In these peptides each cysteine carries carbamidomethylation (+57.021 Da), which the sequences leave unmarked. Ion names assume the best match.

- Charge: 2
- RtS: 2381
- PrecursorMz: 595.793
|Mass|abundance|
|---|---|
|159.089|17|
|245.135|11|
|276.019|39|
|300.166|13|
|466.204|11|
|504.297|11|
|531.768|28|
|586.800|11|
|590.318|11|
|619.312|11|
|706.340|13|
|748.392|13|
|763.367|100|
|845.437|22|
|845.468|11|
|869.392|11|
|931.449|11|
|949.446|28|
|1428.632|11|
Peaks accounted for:
619.312,y5
706.340,y6 +S
763.367,y7 +G
949.446,y8 +W
531.768,y9++ +L
931.449,y8-H2O
586.800,parent-H2O++
159.089,W immonium
First choice: GALWGSEDISR
How sure: firm
PTMs: none
Molecular formula: C51H79N15O18
Share of listed intensity explained: 57%
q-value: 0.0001
Organism: Mus musculus
Neutral mass: 1189.571 Da

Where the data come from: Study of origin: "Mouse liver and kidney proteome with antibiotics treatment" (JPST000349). The sample derives from Mus musculus. Recorded for this sample: material: liver. Digested with trypsin. MS/MS acquired on TripleTOF 5600.